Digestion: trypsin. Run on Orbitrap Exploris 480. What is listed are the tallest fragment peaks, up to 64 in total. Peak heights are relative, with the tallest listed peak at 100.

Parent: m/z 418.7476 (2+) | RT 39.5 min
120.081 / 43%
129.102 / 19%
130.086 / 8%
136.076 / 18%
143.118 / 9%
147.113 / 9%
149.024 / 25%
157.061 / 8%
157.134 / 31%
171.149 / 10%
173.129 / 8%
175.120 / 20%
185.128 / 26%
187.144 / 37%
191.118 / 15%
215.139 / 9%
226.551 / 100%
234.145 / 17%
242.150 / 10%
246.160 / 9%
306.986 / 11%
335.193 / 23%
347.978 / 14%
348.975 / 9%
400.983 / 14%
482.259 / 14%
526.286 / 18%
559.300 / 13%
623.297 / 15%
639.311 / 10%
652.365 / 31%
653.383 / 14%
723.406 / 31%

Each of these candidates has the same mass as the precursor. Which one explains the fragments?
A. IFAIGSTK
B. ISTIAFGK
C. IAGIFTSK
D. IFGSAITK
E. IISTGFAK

C, namely IAGIFTSK. How many b and y ions does each candidate match? 3 for A, 2 for B, 8 for C, 2 for D and 2 for E.

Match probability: 0.99
Ion assignments: 120.081 [immonium F], 129.102 [y1-H2O], 130.086 [y1-NH3], 147.113 [y1], 157.134 [a2], 185.128 [b2], 234.145 [y2], 242.150 [b3], 335.193 [y3], 482.259 [y4], 652.365 [y6], 723.406 [y7]